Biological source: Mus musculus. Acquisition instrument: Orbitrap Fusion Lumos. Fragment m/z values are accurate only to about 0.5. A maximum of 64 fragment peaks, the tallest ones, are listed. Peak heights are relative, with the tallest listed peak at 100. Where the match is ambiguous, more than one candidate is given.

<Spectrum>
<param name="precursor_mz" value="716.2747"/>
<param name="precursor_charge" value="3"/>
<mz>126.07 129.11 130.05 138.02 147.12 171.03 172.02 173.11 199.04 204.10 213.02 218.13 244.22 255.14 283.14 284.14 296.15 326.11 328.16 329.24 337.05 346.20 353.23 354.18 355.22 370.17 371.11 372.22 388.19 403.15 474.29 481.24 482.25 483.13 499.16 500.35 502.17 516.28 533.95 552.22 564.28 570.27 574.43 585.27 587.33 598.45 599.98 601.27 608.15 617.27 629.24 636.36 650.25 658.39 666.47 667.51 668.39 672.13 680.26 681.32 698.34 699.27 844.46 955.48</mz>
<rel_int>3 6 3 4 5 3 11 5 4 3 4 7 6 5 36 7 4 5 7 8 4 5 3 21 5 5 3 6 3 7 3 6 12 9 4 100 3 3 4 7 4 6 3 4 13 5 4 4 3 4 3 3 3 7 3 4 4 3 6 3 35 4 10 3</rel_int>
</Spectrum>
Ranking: unidentified